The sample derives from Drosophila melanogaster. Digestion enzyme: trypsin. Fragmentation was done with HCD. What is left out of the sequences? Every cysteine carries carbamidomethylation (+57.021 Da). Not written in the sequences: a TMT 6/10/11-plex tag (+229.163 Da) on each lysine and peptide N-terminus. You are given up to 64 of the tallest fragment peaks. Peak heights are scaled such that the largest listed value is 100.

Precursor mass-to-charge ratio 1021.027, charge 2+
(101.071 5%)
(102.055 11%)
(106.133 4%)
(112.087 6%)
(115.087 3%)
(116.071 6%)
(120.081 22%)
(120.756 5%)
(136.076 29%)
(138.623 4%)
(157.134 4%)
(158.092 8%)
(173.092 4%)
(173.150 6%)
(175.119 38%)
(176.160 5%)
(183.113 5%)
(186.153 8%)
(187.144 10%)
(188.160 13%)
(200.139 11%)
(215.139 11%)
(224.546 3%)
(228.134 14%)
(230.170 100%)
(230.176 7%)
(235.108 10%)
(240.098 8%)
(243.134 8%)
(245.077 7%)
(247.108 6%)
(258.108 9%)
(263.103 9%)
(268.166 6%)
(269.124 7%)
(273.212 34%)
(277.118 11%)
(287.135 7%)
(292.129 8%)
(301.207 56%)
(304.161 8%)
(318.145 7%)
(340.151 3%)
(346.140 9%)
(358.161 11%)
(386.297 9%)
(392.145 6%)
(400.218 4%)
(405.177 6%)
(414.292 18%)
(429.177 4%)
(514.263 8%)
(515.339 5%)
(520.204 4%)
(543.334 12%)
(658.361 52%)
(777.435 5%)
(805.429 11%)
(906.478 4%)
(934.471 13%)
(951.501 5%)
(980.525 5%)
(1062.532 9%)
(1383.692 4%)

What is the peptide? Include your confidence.
1. AIEDFEQYATLNIER (confidence 0.99)

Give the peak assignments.
101.071  Q immonium
102.055  E immonium
112.087  R-NH3 immonium
120.081  F immonium
136.076  Y immonium
158.092  y1-NH3+
173.092  internal-AT
175.119  y1+
187.144  internal-TL-CO
200.139  internal-LN-CO
215.139  internal-TL
228.134  internal-LN
230.170  cleaved tag
235.108  internal-YA
240.098  internal-EQ-H2O
243.134  internal-IE
245.077  internal-ED
258.108  internal-EQ
263.103  internal-DF
273.212  a1+
277.118  internal-FE
287.135  y2-NH3+
292.129  internal-QY
301.207  b1+
304.161  y2+
340.151  internal-IED-H2O
358.161  internal-IED
386.297  a2+
392.145  internal-EDF
400.218  y3-NH3+
405.177  internal-FEQ
414.292  b2+
514.263  y4-NH3+
515.339  a3+
520.204  internal-DFEQ
543.334  b3+
658.361  b4+
777.435  a5+
805.429  b5+
906.478  a6+
934.471  b6+
1062.532  b7+
1383.692  y11+

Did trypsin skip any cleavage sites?
There are none.

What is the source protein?
Vitellogenin-2 (Yp2, P02844), residues 213 to 227.

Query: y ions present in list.
y1, y2 and y11.